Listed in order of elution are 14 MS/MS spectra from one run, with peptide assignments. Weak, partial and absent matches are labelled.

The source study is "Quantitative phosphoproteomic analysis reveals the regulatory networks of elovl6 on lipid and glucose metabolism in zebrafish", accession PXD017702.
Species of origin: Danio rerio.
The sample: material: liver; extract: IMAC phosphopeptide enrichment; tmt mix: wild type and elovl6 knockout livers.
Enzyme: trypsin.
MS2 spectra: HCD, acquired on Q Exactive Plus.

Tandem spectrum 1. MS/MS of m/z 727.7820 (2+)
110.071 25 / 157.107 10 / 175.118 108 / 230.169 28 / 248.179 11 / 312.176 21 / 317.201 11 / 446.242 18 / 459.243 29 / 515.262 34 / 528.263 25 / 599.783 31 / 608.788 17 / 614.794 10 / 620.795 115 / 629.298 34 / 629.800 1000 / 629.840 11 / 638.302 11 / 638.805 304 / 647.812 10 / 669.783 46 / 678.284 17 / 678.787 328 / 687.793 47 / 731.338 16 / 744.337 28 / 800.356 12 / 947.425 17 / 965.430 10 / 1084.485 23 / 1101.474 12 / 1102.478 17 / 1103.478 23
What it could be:
  (+229.16)-SES(+79.97)SES(+79.97)FHR (prob. 0.95)
Calculated mass: 1453.5479 Da
Share of listed intensity explained: 28%
Protein's organism: Danio rerio
Measured neutral mass: 1453.549 Da
Explained peaks: 678.79 (parent-H3PO4++); 175.12 (y1); 515.26 (b3-H3PO4); 459.24 (y3); 230.17 (tag ion); 744.34 (y6-H3PO4); 528.26 (y4-H3PO4); 110.07 (immonium H); 312.18 (y2); 446.24 (b2); 731.34 (b5-H3PO4); 317.20 (b1); 157.11 (y1-H2O)

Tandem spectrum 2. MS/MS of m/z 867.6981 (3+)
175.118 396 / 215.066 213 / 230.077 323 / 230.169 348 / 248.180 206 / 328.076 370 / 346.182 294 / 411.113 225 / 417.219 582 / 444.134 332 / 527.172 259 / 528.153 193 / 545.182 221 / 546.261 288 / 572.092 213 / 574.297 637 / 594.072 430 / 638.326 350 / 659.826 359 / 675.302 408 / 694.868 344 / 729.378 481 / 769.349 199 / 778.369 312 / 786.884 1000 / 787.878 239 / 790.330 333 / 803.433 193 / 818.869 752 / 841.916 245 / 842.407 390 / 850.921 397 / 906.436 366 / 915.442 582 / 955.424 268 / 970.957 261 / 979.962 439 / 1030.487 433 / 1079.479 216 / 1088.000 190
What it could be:
  (+42.01)-GDNDTEEQDS(+79.97)LQK(+229.16)DEEAGNR (prob. 0.99)
Calculated mass: 2600.0714 Da
Share of listed intensity explained: 69%
Protein's organism: Danio rerio
Measured neutral mass: 2600.072 Da
Explained peaks: 786.88 (y12-H3PO4++); 574.30 (y8++); 417.22 (y4); 915.44 (y14-H3PO4++); 729.38 (y11-H3PO4++); 979.96 (y15-H3PO4++); 1030.49 (y16-H3PO4++); 675.30 (y6); 850.92 (y13-H3PO4++); 175.12 (y1); 638.33 (y9++); 230.17 (tag ion); 694.87 (y10++); 790.33 (y7); 444.13 (b4); 230.08 (DN internal); 778.37 (y11++); 346.18 (y3); 546.26 (y5); 955.42 (y14-H2O++); 527.17 (b5-H2O); 545.18 (b5); 1079.48 (y16++); 215.07 (b2); 528.15 (b5-NH3); 1088.00 (y17-H3PO4++)

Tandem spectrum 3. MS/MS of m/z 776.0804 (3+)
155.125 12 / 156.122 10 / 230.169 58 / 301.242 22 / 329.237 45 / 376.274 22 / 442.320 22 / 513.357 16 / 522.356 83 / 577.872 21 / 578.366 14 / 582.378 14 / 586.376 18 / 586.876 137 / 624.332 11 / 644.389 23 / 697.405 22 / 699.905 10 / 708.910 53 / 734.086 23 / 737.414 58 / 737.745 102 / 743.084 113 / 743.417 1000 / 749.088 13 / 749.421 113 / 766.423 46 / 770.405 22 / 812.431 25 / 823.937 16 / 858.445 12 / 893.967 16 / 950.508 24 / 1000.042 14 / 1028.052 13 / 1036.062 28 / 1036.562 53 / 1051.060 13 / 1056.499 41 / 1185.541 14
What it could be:
  (+229.16)-VLAS(+79.97)DDEDEGPK(+229.16)RK(+229.16) (prob. 0.99)
Calculated mass: 2325.2186 Da
Share of listed intensity explained: 75%
Protein's organism: Danio rerio
Measured neutral mass: 2325.219 Da
Explained peaks: 743.42 (parent-H3PO4+++); 586.88 (y6++); 522.36 (y5++); 230.17 (tag ion); 708.91 (y8++); 766.42 (y9++); 329.24 (b1); 1056.50 (b8-H3PO4); 812.43 (b6-H3PO4); 950.51 (y13-H3PO4++); 644.39 (y7++); 442.32 (b2); 697.41 (b5-H3PO4); 376.27 (y1); 301.24 (a1); 770.41 (parent-NH3+++); 577.87 (y6-H2O++); 893.97 (y12-H3PO4++); 823.94 (y10++); 513.36 (b3); 578.37 (y6-NH3++); 582.38 (b4-H3PO4); 1185.54 (b9-H3PO4); 858.45 (y11-H3PO4++); 699.91 (y8-H2O++)

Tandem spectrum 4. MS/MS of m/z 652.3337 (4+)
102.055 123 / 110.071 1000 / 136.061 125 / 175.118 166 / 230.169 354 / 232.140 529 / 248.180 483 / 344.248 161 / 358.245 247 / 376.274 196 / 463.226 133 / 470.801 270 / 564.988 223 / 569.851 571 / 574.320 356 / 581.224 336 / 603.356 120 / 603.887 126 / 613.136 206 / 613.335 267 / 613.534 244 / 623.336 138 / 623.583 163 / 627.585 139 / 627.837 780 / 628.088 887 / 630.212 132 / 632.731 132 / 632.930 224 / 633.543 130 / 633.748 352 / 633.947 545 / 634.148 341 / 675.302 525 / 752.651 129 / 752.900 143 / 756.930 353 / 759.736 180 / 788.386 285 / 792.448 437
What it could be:
  (+229.16)-K(+229.16)GAPAGPTPYGGAHLSAS(+79.97)TDGR (prob. 0.40)
  (+229.16)-K(+229.16)GAPAGPTPYGGAHLS(+79.97)ASTDGR (prob. 0.30)
  (+229.16)-K(+229.16)GAPAGPTPYGGAHLSAST(+79.97)DGR (prob. 0.15)
The peaks do not settle the modification site.
Protein's organism: Danio rerio
Measured neutral mass: 2605.306 Da
Explained peaks (best match): 110.07 (immonium H); 628.09 (parent-H3PO4++++ isotope); 627.84 (parent-H3PO4++++); 569.85 (b8++); 232.14 (y2); 675.30 (y7-H3PO4); 792.45 (b13++); 574.32 (b14+++); 230.17 (tag ion); 756.93 (b12++); 788.39 (y8-H3PO4); 470.80 (b6++); 358.25 (b3++); 175.12 (y1); 463.23 (y9-H3PO4++)

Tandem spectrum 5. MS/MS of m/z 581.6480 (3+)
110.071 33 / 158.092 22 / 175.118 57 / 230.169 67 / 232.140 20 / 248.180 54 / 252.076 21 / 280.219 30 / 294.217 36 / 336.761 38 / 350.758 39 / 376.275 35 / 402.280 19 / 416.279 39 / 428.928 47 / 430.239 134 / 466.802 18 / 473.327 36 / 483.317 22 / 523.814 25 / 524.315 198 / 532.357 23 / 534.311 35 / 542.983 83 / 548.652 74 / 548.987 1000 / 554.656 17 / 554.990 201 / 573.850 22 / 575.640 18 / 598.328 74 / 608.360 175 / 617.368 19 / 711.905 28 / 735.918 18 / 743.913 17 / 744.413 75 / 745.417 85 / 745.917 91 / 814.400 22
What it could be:
  (+229.16)-K(+229.16)IMTDVS(+79.97)PTGR (prob. 0.99)
Calculated mass: 1741.9204 Da
Share of listed intensity explained: 64%
Protein's organism: Danio rerio
Measured neutral mass: 1741.922 Da
Explained peaks: 548.99 (parent-H3PO4+++); 524.32 (b5++); 608.36 (b7-H3PO4++); 430.24 (y4); 598.33 (y6-H3PO4); 230.17 (tag ion); 175.12 (y1); 350.76 (b2++); 416.28 (b3++); 294.22 (b1++); 573.85 (b6++); 814.40 (y8-H3PO4); 158.09 (y1-NH3); 232.14 (y2); 735.92 (b10-H3PO4++); 466.80 (b4++); 575.64 (parent-H2O+++)

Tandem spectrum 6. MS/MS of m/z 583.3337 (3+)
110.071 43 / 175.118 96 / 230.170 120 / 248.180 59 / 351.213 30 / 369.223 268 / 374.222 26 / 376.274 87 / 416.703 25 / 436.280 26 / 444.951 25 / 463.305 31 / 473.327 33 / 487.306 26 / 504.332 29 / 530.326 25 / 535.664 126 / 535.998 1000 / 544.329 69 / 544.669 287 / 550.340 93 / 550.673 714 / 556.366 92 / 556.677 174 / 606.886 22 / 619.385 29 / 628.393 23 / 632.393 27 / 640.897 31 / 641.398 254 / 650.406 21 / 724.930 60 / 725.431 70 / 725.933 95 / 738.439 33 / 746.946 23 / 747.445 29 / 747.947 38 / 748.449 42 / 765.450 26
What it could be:
  (+229.16)-GSIGPLK(+229.16)TS(+79.97)PPR (prob. 0.98)
Calculated mass: 1746.9799 Da
Share of listed intensity explained: 40%
Protein's organism: Danio rerio
Measured neutral mass: 1746.979 Da
Explained peaks: 550.67 (parent-H3PO4+++); 369.22 (y3); 641.40 (b9-H3PO4++); 230.17 (tag ion); 175.12 (y1); 556.37 (b7++); 544.33 (b4); 351.21 (y3-H2O); 374.22 (b2); 487.31 (b3); 606.89 (b8++)

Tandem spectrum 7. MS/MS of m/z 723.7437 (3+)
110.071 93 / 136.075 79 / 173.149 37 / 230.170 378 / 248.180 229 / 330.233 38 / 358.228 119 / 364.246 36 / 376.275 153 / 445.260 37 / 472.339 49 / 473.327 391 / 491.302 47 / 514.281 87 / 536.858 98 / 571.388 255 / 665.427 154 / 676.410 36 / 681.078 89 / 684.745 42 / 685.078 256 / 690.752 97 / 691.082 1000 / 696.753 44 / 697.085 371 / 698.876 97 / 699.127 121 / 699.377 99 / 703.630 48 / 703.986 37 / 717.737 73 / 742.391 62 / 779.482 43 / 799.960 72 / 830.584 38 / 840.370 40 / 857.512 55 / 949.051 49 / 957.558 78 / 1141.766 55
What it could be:
  (+229.16)-QSS(+79.97)LDSTPTLK(+229.16)PK(+229.16) (prob. 0.98)
Calculated mass: 2168.2062 Da
Share of listed intensity explained: 60%
Protein's organism: Danio rerio
Measured neutral mass: 2168.209 Da
Explained peaks: 691.08 (parent-H3PO4+++); 473.33 (y2); 230.17 (tag ion); 571.39 (y6++); 665.43 (y8++); 376.28 (y1); 358.23 (b1); 514.28 (b3-H3PO4); 717.74 (parent-H2O+++); 799.96 (b11-H3PO4++); 742.39 (b5-H3PO4); 857.51 (y12-H3PO4++); 1141.77 (y6); 472.34 (y4++); 779.48 (y10++); 840.37 (b5); 830.58 (y3); 330.23 (a1); 445.26 (b2)

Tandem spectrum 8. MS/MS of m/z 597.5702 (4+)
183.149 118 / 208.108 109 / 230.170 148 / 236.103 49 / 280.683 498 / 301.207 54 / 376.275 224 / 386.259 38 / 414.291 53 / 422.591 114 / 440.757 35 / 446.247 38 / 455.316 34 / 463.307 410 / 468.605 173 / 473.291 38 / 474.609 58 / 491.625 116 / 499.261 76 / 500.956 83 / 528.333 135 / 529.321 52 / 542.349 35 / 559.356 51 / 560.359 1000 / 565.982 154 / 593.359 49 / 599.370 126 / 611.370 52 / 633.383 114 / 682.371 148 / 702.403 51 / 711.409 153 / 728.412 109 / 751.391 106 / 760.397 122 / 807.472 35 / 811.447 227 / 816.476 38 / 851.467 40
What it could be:
  (+229.16)-ALNAET(+79.97)PK(+229.16)SS(+79.97)PLPSK(+229.16) (prob. 0.85)
  (+229.16)-ALNAET(+79.97)PK(+229.16)S(+79.97)SPLPSK(+229.16) (prob. 0.10)
The peaks do not settle the modification site.
Calculated mass: 2386.2519 Da
Share of listed intensity explained: 65%
Protein's organism: Danio rerio
Measured neutral mass: 2386.252 Da
Explained peaks (best match): 560.36 (y3); 280.68 (y3++); 463.31 (y2); 811.45 (b6-H3PO4); 376.28 (y1); 682.37 (b8++); 230.17 (tag ion); 528.33 (b3); 599.37 (b4); 760.40 (b10-H3PO4++); 633.38 (b8-H3PO4++); 728.41 (b5); 301.21 (b1); 414.29 (b2); 542.35 (y3-H2O); 455.32 (PK(+229.16) internal)

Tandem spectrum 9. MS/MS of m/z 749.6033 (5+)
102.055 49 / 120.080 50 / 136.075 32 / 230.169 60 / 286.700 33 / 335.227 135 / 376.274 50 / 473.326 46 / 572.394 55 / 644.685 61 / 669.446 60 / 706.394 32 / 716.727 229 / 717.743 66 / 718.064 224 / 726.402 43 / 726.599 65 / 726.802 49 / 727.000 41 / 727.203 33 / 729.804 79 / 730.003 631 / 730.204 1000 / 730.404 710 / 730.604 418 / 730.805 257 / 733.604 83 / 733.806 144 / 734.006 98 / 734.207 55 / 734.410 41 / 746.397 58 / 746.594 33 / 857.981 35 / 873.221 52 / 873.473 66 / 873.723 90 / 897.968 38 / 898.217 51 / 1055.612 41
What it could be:
  (+229.16)-QAAQQK(+229.16)PFYRGESVEK(+229.16)ANEAAALVS(+79.97)QR (prob. 0.25)
  (+229.16)-QAAQQK(+229.16)PFY(+79.97)RGESVEK(+229.16)ANEAAALVSQR (prob. 0.25)
  (+229.16)-QAAQQK(+229.16)PFYRGES(+79.97)VEK(+229.16)ANEAAALVSQR (prob. 0.10)
The peaks do not settle the modification site.
Measured neutral mass: 3742.980 Da
Explained peaks (best match): 730.20 (parent-H3PO4^5 isotope); 730.40 (parent-H3PO4^5 2nd isotope); 730.00 (parent-H3PO4^5); 730.60 (parent-H3PO4^5 3rd isotope); 230.17 (tag ion); 120.08 (immonium F); 102.06 (immonium E); 897.97 (y14++); 136.08 (immonium Y)

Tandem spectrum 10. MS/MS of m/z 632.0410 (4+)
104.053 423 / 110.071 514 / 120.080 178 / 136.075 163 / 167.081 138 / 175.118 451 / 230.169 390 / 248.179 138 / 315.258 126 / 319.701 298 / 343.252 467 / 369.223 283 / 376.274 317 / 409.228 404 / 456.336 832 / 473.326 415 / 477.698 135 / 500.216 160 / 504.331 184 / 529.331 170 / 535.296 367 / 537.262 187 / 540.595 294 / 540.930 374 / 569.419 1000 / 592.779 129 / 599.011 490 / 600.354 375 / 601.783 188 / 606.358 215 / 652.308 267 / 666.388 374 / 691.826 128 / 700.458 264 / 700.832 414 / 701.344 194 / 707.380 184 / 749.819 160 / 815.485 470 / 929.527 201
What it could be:
  (+229.16)-LIIMDNPTES(+79.97)PSRDAS(+79.97)PHR (prob. 0.50)
  (+229.16)-LIIMDNPTESPS(+79.97)RDAS(+79.97)PHR (prob. 0.15)
  (+229.16)-LIIMDNPTES(+79.97)PS(+79.97)RDASPHR (prob. 0.10)
  (+229.16)-LIIMDNPT(+79.97)ESPSRDAS(+79.97)PHR (prob. 0.05)
The peaks do not settle the modification site.
Measured neutral mass: 2524.135 Da
Explained peaks (best match): 569.42 (b3); 456.34 (b2); 110.07 (immonium H); 815.49 (b5); 343.25 (b1); 175.12 (y1); 104.05 (immonium M); 409.23 (y3); 230.17 (tag ion); 700.46 (b4); 929.53 (b6); 749.82 (y13-H3PO4++); 315.26 (a1)

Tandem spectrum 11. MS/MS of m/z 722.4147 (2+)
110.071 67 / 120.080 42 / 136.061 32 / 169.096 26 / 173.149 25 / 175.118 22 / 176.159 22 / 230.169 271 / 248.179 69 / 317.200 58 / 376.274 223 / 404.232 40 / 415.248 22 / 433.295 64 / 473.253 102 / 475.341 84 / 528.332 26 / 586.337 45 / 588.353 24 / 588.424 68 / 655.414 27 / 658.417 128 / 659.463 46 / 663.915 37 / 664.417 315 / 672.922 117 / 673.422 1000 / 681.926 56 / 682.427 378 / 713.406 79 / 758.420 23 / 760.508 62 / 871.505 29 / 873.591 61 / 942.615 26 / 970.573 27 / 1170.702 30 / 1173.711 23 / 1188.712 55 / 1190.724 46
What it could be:
  (+229.16)-SSS(+79.97)LTALVK(+229.16) (prob. 0.98)
Calculated mass: 1442.8151 Da
Share of listed intensity explained: 58%
Protein's organism: Danio rerio
Measured neutral mass: 1442.815 Da
Explained peaks: 673.42 (parent-H3PO4++); 230.17 (tag ion); 376.27 (y1); 473.25 (b3-H3PO4); 475.34 (y2); 713.41 (parent-H2O++); 588.42 (y3); 760.51 (y5); 873.59 (y6); 317.20 (b1); 659.46 (y4); 586.34 (b4-H3PO4); 404.23 (b2); 871.51 (b7-H3PO4); 970.57 (b8-H3PO4); 942.62 (y7-H3PO4); 758.42 (b6-H3PO4)

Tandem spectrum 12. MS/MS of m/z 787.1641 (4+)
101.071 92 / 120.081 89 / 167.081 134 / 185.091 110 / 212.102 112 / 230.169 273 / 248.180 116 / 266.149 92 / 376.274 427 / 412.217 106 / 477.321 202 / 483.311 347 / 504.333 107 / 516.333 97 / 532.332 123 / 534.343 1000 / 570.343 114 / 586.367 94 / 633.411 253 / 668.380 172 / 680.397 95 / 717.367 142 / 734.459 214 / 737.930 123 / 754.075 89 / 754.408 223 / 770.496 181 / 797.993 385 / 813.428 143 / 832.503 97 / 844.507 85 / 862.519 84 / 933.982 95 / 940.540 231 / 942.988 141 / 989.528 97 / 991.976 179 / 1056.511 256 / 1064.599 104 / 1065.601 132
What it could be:
  (+229.16)-LSVGAVS(+79.97)SRPST(+79.97)PTLGTPSVQTVGTK(+229.16) (prob. 0.20)
  (+229.16)-LSVGAVSS(+79.97)RPST(+79.97)PTLGTPSVQTVGTK(+229.16) (prob. 0.15)
  (+229.16)-LSVGAVS(+79.97)S(+79.97)RPSTPTLGTPSVQTVGTK(+229.16) (prob. 0.10)
  (+229.16)-LSVGAVSSRPS(+79.97)T(+79.97)PTLGTPSVQTVGTK(+229.16) (prob. 0.10)
The peaks do not settle the modification site.
Measured neutral mass: 3144.627 Da
Explained peaks (best match): 534.34 (y3); 376.27 (y1); 230.17 (tag ion); 633.41 (y4); 734.46 (y5); 477.32 (y2); 991.98 (b17-H2O++); 717.37 (b12-H3PO4++); 412.22 (PSVQ internal); 516.33 (y3-H2O); 101.07 (immonium Q); 844.51 (y6-H2O); 862.52 (y6)

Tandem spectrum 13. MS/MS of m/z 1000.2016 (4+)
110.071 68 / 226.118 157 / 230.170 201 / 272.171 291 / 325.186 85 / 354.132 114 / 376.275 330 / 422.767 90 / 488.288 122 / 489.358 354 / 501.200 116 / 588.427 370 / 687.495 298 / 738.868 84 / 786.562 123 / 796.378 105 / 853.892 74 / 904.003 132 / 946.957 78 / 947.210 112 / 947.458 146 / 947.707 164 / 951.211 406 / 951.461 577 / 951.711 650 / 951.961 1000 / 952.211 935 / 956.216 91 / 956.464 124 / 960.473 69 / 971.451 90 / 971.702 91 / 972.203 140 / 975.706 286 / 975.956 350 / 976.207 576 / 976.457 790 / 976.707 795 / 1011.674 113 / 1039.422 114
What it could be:
  (+229.16)-K(+229.16)EQMPQC(+57.02)DDDS(+79.97)GDS(+79.97)DREDEMPQVVVLK(+229.16) (prob. 0.90)
Calculated mass: 3996.7802 Da
Share of listed intensity explained: 37%
Measured neutral mass: 3996.777 Da
Explained peaks: 976.46 (parent-H3PO4++++ 3rd isotope); 976.21 (parent-H3PO4++++ 2nd isotope); 588.43 (y3); 489.36 (y2); 975.96 (parent-H3PO4++++ isotope); 376.28 (y1); 687.50 (y4); 975.71 (parent-H3PO4++++); 230.17 (tag ion); 786.56 (y5); 488.29 (b4++); 1011.67 (y7); 422.77 (b3++)

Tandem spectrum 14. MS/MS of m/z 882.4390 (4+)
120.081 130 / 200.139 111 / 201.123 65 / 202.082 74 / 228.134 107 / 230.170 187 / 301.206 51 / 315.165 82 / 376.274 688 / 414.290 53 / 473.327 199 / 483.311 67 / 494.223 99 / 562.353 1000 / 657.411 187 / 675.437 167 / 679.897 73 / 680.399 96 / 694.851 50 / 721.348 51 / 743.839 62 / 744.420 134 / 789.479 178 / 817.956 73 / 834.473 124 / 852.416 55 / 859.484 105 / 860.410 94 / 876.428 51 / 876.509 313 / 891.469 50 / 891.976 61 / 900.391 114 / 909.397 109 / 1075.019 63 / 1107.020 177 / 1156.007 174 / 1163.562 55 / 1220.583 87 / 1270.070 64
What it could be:
  (+229.16)-ALS(+79.97)YDDNLERPM(+15.99)SPPPSDINISNLWK(+229.16) (prob. 0.99)
Calculated mass: 3525.7257 Da
Share of listed intensity explained: 76%
Measured neutral mass: 3525.727 Da
Explained peaks: 562.35 (y2); 376.27 (y1); 876.51 (y5); 230.17 (tag ion); 789.48 (y4); 1107.02 (b18-H3PO4++); 1156.01 (b18++); 675.44 (y3); 900.39 (b13-H2O++); 200.14 (NL-CO internal); 909.40 (b13++); 228.13 (NL internal); 859.48 (y5-NH3); 494.22 (PPPSD internal); 860.41 (b13-H3PO4++); 1220.58 (b20-H3PO4++); 315.17 (NIS internal); 202.08 (SN internal); 483.31 (b3-H3PO4); 201.12 (IS internal); 743.84 (b10++); 1163.56 (b19-H3PO4++); 414.29 (b2); 301.21 (b1); 876.43 (b6-H3PO4); 694.85 (b10-H3PO4++)